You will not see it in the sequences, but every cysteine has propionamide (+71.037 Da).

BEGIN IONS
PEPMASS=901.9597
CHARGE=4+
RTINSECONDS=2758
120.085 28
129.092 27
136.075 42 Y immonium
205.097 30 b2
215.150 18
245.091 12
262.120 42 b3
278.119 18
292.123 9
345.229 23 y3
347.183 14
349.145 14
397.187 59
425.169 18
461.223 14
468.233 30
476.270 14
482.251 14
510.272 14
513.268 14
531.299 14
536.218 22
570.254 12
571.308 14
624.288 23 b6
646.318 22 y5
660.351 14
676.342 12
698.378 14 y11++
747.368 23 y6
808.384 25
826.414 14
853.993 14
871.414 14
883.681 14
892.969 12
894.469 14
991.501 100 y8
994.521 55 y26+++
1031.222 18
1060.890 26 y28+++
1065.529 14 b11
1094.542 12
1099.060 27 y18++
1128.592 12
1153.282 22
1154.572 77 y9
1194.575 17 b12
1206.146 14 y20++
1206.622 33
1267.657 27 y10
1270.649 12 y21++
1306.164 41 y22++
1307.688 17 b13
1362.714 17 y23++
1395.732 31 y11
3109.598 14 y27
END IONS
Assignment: FGGYAQSGLLAEITPDKAFQDKLYPFTWDAVR
Certainty: very high
Mods: none
Matched intensity: 54%
Bonds covered: 18 of 31
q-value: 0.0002
Source protein: Maltose/maltodextrin-binding periplasmic protein (malE, P0AEX9)
Protein positions: 93-124

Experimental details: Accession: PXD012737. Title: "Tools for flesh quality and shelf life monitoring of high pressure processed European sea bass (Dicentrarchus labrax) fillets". The biological source of the sample is Dicentrarchus labrax. The study tests how high pressure processing (600 MPa, 25 °C, 5 min) affects the quality and shelf life of European sea bass fillets stored at 2 °C, compared with unprocessed control fillets. Label-free SWATH-MS proteomics was run on pooled myofibrillar and sarcoplasmic protein extracts from control and processed fillets after short-term and long-term storage. Sample conditions: run type: pooled QC. Proteolysis was carried out with trypsin. Data were collected on TripleTOF 5600.